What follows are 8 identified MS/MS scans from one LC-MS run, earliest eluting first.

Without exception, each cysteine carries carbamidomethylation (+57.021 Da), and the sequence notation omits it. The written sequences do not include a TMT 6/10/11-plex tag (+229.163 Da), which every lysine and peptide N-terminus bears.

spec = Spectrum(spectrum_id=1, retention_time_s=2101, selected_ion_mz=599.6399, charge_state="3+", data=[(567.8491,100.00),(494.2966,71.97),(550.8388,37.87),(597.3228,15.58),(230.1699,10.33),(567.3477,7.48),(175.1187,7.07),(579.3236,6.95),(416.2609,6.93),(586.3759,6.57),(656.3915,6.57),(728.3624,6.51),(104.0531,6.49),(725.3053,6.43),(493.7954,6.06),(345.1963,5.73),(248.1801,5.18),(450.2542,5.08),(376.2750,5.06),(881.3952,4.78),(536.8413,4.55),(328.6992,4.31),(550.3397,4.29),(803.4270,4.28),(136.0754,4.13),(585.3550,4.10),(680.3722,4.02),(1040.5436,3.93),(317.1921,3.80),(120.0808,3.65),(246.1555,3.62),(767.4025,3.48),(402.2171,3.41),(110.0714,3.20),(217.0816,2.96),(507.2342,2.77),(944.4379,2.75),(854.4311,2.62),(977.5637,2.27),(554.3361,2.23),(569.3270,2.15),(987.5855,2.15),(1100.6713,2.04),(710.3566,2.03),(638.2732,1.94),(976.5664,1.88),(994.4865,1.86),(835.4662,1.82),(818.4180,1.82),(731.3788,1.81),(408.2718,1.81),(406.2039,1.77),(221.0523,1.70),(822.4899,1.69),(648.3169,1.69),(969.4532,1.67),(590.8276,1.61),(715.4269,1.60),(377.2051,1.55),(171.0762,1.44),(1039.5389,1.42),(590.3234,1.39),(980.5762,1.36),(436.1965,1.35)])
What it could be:
  LGANAM[Oxidation]LGVSMATCR - 0.90
PTMs: oxidation on M6; Bonds covered: 9 of 14; From protein: Enolase (eno, A0A6P1ZJP1); Protein's organism: Oceanidesulfovibrio marinus; Neutral mass: 1795.898 Da
Ion assignments:
175.1187 y1
436.1965 y3
507.2342 y4
638.2732 y5
725.3053 y6
881.3952 y8
994.4865 y9
585.3550 b4
656.3915 b5
803.4270 b6
567.3477 b4-H2O
104.0531 imm(M)
230.1699 intact tag
Likely interfering peptide: GYFMTDSSTYVAAR [z=3] - y2 246.1555, y3 317.1921, y4 416.2609, b2 450.2542, y5 579.3236, b3 597.3228, y6 680.3722, b4 728.3624, y7 767.4025, y8 854.4311, b6 944.4379

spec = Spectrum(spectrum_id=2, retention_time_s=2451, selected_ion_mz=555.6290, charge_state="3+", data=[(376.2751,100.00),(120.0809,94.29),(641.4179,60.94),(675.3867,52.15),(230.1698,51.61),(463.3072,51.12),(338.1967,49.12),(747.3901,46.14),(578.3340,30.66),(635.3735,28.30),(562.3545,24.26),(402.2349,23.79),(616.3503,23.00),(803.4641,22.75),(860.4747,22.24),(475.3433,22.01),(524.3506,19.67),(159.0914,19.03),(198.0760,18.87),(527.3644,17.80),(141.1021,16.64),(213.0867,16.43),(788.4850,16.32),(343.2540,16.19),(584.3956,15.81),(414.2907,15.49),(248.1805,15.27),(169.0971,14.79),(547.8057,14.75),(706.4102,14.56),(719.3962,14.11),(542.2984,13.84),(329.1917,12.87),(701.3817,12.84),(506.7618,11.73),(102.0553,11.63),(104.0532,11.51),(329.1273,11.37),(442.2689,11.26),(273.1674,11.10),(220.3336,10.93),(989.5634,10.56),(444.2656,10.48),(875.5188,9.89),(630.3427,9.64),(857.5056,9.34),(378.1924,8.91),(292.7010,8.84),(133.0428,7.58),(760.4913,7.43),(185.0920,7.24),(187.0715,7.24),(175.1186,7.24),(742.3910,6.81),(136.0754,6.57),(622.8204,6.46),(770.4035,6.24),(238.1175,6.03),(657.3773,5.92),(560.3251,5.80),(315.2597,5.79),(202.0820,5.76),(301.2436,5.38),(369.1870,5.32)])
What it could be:
  VDWASEGEWK - 0.99
PTMs: only the fixed ones; Bonds covered: 5 of 9; Neutral mass: 1663.865 Da
Ion assignments:
376.2751 y1
562.3545 y2
444.2656 b2
630.3427 b3
701.3817 b4
273.1674 y2-NH3++
770.4035 b5-H2O
301.2436 a1
102.0553 imm(E)
159.0914 imm(W)
230.1698 intact tag
Likely interfering peptide: ISEGMLPACVK [z=3] - y2 475.3433, b4 616.3503, y3 635.3735, y4 706.4102, b5 747.3901, y5 803.4641, b6 860.4747

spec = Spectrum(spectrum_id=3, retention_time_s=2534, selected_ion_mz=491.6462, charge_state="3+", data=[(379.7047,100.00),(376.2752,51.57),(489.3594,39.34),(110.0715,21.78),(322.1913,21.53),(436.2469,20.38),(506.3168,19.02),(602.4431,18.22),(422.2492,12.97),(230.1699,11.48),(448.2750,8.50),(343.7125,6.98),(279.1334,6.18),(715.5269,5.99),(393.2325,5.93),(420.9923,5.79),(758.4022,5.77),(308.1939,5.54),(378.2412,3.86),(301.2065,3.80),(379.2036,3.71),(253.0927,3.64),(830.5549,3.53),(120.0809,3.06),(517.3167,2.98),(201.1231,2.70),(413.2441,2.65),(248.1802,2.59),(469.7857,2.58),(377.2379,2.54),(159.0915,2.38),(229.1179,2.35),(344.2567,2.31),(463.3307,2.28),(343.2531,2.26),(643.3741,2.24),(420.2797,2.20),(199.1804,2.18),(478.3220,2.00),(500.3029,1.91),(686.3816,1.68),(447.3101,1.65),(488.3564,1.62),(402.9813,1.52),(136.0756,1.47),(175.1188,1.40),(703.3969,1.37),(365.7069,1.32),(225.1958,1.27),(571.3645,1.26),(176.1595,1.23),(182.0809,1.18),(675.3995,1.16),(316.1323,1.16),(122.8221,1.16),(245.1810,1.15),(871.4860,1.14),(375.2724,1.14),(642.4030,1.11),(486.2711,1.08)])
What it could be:
  YIHDLLLK - 0.99
PTMs: only the fixed ones; Bonds covered: 7 of 7; From protein: Phosphate starvation-inducible protein PhoH (DQK91_19915, A0A6P1ZCR4); Protein's organism: Oceanidesulfovibrio marinus; Neutral mass: 1471.917 Da
Ion assignments:
376.2752 y1
489.3594 y2
245.1810 y2++
602.4431 y3
715.5269 y4
830.5549 y5
393.2325 b1
506.3168 b2
643.3741 b3
322.1913 b3++
758.4022 b4
379.7047 b4++
871.4860 b5
436.2469 b5++
478.3220 a2
201.1231 int. DL-CO
229.1179 int. DL
253.0927 int. HD
110.0715 imm(H)
136.0756 imm(Y)
230.1699 intact tag

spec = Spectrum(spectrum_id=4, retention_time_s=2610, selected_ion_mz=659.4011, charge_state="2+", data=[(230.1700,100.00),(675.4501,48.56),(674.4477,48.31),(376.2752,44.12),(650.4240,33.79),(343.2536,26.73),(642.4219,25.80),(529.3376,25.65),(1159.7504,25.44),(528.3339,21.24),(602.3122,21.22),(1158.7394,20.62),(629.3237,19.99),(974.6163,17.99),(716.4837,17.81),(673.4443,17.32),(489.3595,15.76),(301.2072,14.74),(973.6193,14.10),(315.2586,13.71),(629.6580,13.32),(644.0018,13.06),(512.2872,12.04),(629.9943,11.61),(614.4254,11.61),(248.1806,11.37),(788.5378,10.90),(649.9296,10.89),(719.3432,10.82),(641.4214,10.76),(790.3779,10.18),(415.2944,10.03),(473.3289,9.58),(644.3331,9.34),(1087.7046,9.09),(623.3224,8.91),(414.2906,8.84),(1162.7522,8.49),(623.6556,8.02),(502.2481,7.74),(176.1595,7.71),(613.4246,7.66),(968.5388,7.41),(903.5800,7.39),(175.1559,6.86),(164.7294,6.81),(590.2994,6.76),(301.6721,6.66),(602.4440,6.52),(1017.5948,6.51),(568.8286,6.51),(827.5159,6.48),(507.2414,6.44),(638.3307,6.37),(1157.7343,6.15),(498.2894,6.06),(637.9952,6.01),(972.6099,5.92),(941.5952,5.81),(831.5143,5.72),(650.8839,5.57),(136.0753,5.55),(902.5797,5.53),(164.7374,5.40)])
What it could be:
  AWDLNLK - 0.90
PTMs: only the fixed ones; Bonds covered: 5 of 6; From protein: NAD(P)-dependent oxidoreductase (DQK91_14375, A0A6P1ZEQ8); Protein's organism: Oceanidesulfovibrio marinus; Neutral mass: 1316.788 Da
Ion assignments:
376.2752 y1
489.3595 y2
716.4837 y4
831.5143 y5
1017.5948 y6
301.2072 b1
602.3122 b3
650.8839 precursor-NH3++
230.1700 intact tag

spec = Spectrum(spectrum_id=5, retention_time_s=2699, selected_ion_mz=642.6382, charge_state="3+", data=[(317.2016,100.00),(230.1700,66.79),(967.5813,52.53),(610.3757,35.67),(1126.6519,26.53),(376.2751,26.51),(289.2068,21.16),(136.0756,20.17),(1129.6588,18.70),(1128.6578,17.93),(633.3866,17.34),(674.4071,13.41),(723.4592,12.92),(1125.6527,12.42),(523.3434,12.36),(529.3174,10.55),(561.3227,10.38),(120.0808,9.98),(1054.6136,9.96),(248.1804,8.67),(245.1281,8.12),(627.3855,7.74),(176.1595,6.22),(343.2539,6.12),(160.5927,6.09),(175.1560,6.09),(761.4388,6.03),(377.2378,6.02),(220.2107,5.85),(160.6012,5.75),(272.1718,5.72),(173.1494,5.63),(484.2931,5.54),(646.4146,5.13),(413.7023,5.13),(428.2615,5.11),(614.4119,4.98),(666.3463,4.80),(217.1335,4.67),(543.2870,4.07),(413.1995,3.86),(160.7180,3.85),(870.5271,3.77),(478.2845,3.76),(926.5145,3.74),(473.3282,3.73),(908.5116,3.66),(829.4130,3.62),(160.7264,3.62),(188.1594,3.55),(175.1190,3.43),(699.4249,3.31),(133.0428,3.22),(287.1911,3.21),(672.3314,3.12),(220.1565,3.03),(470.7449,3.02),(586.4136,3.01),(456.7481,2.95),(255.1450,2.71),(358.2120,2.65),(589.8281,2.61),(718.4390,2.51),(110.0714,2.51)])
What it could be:
  LYCYYDFEDGVPR - 0.90
PTMs: only the fixed ones; Bonds covered: 8 of 12; Neutral mass: 1924.893 Da
Ion assignments:
175.1190 y1
272.1718 y2
428.2615 y4
543.2870 y5
672.3314 y6
343.2539 b1
666.3463 b3
829.4130 b4
255.1450 y2-NH3
120.0808 imm(F)
133.0428 imm(C(cam))
136.0756 imm(Y)
230.1700 intact tag
Likely interfering peptide: SPFISFK [z=2] - y1 376.2751, y2 523.3434, b3 561.3227, y3 610.3757, b4 674.4071, y4 723.4592, b5 761.4388, y5 870.5271, b6 908.5116, y6 967.5813

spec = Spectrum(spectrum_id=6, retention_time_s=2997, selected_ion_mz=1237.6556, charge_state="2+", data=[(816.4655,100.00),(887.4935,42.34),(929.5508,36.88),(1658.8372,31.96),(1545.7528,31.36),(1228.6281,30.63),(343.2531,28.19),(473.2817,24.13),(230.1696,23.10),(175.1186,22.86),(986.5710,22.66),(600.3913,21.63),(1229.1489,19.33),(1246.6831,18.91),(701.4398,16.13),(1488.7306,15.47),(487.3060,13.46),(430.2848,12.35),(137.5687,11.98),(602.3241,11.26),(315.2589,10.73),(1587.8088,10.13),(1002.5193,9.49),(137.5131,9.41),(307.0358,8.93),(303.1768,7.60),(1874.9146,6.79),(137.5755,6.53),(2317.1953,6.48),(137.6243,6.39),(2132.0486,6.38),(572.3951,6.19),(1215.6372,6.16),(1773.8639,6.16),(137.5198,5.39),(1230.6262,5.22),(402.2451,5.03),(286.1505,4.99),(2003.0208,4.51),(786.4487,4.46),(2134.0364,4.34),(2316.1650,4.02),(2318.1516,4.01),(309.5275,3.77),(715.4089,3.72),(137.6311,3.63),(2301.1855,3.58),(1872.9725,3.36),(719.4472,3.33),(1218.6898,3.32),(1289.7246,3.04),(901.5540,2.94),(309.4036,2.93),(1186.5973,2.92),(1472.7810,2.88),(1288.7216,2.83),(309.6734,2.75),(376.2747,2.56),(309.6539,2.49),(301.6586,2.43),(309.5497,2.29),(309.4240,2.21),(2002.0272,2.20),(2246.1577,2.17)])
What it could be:
  LSGLTDLGPYPEDTAIEAVQR - 0.99
PTMs: only the fixed ones; Bonds covered: 18 of 20; From protein: Alcohol dehydrogenase (DQK91_05645, A0A6P1ZHW3); Protein's organism: Oceanidesulfovibrio marinus; Neutral mass: 2473.297 Da
Ion assignments:
175.1186 y1
303.1768 y2
402.2451 y3
473.2817 y4
602.3241 y5
715.4089 y6
786.4487 y7
887.4935 y8
1002.5193 y9
1488.7306 y13
1545.7528 y14
1658.8372 y15
1773.8639 y16
1874.9146 y17
2132.0486 y20
343.2531 b1
430.2848 b2
487.3060 b3
600.3913 b4
701.4398 b5
816.4655 b6
929.5508 b7
986.5710 b8
1246.6831 b10
1472.7810 b12
1587.8088 b13
1872.9725 b16
2002.0272 b17
286.1505 y2-NH3
315.2589 a1
572.3951 a4
901.5540 a7
1218.6898 a10
1229.1489 precursor-NH3++
230.1696 intact tag
2003.0208 b17 isotope

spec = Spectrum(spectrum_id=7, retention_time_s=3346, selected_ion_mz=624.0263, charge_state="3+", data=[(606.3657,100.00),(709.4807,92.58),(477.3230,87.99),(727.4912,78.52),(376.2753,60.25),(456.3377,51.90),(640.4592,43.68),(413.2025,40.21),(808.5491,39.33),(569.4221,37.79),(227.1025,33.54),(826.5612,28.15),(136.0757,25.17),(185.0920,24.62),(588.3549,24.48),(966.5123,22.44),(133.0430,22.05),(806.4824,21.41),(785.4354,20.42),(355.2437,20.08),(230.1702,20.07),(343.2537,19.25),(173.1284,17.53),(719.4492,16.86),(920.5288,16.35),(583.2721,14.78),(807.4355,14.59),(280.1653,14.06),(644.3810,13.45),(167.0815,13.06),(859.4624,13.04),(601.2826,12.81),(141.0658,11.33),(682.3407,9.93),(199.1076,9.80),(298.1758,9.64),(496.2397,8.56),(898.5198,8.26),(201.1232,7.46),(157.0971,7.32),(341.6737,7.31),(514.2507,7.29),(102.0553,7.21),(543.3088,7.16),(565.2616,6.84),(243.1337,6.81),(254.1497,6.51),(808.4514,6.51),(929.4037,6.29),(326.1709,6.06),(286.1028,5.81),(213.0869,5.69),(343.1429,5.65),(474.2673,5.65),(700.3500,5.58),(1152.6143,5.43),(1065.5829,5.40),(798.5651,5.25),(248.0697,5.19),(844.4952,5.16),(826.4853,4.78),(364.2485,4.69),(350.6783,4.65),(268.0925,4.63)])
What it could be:
  QNALEILGQSLGEIR - 0.90
PTMs: only the fixed ones; Bonds covered: 5 of 14; From protein: HAMP domain-containing protein (E8L03_08510, A0ABX6NED8); Protein's organism: Oceanidesulfovibrio marinus; Neutral mass: 1869.057 Da
Ion assignments:
474.2673 y4
859.4624 y8
543.3088 b3
785.4354 b5
898.5198 b6
102.0553 imm(E)
230.1702 intact tag
Likely interfering peptide: LIIASVPSLDTSVCSIETK [z=4] - y1 376.2753, b2 456.3377, y2 477.3230, b3 569.4221, y3 606.3657, b4 640.4592, y4 719.4492, b5 727.4912, y5 806.4824, b6 826.5612, y6 966.5123, y7 1065.5829, y8 1152.6143

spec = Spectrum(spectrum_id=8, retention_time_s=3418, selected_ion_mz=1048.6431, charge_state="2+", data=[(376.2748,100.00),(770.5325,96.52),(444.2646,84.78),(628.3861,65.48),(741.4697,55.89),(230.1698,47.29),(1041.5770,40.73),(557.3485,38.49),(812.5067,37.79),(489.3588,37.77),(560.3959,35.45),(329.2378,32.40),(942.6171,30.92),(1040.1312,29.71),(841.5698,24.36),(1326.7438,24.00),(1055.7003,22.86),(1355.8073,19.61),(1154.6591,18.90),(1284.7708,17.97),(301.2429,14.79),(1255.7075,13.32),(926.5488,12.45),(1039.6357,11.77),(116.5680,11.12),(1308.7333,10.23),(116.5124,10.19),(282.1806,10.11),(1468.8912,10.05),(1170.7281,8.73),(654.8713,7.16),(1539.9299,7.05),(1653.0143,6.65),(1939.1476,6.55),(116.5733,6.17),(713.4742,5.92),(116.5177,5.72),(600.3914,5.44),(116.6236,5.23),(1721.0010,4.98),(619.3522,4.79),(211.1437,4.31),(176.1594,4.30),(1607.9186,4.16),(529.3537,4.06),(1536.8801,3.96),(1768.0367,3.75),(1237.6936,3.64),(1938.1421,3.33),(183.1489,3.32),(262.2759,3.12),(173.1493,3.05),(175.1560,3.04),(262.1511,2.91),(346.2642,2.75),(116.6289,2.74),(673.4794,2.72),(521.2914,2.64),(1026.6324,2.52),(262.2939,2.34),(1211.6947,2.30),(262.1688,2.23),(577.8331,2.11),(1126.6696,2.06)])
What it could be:
  VDLALANDITAPLAIK - 0.99
PTMs: only the fixed ones; Bonds covered: 15 of 15; From protein: 3-isopropylmalate dehydratase large subunit (leuC, A0A6P1ZH56); Protein's organism: Oceanidesulfovibrio marinus; Neutral mass: 2095.272 Da
Ion assignments:
376.2748 y1
489.3588 y2
560.3959 y3
673.4794 y4
770.5325 y5
841.5698 y6
942.6171 y7
1055.7003 y8
1170.7281 y9
1284.7708 y10
1355.8073 y11
1468.8912 y12
1539.9299 y13
1653.0143 y14
1768.0367 y15
329.2378 b1
444.2646 b2
557.3485 b3
628.3861 b4
741.4697 b5
812.5067 b6
926.5488 b7
1041.5770 b8
1154.6591 b9
1255.7075 b10
1326.7438 b11
1536.8801 b13
1607.9186 b14
1721.0010 b15
1237.6936 b10-H2O
1308.7333 b11-H2O
301.2429 a1
529.3537 a3
600.3914 a4
713.4742 a5
1126.6696 a9
1039.6357 precursor-H2O++
1040.1312 precursor-NH3++
183.1489 int. PL-CO
211.1437 int. PL
282.1806 int. APL
230.1698 intact tag

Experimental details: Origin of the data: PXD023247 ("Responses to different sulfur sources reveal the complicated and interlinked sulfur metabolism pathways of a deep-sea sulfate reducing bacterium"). In terms of species, the sample is from Oceanidesulfovibrio marinus. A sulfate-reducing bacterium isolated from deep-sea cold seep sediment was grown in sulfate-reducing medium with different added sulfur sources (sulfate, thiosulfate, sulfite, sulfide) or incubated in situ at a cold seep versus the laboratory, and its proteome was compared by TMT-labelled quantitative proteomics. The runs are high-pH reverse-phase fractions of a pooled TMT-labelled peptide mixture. Experimental condition: run type: fraction series; strain: CS1; material: cells. Proteolytic enzyme: trypsin. Which instrument and fragmentation? Q Exactive Plus and HCD.